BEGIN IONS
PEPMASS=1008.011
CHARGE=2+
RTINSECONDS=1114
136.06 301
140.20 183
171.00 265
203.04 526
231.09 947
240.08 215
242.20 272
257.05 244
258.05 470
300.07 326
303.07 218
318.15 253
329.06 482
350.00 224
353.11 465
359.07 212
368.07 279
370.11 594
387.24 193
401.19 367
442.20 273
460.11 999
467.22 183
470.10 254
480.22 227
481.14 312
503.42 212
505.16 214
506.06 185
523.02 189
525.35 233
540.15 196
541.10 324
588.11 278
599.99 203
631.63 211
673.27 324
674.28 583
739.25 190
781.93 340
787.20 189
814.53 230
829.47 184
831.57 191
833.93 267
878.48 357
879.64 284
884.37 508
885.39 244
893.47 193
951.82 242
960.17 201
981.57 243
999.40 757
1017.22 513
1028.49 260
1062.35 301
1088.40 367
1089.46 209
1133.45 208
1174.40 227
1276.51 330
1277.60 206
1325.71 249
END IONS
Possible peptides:
  QIQQQLSTAGSAEQLEQR (probable)
Modified residues: none | Monoisotopic mass: 2014.0079 Da | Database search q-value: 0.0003 | Organism: Drosophila melanogaster | Neutral mass: 2014.007 Da | Order taken from the database: Q1-I2, Q4-L6, S7-T8, G10-E13, Q14-E16, Q17-R18
Peak assignments:
242.20	b(2)
303.07	y(2)
353.11	b(3)-17
370.11	b(3)
470.10	a(4)
480.22	b(4)-18
481.14	b(4)-17
673.27	y(5)
739.25	b(6)
1017.22	y(9)
1088.40	y(10)
1089.46	y(10) M+1
1276.51	y(12)
1277.60	y(12) M+1

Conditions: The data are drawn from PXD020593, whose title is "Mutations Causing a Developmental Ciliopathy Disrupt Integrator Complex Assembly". Species in the dataset: Drosophila melanogaster and Homo sapiens. Protease used: trypsin. Recorded on Orbitrap Fusion. Low-resolution MS/MS; allow 0.5 m/z on fragment masses.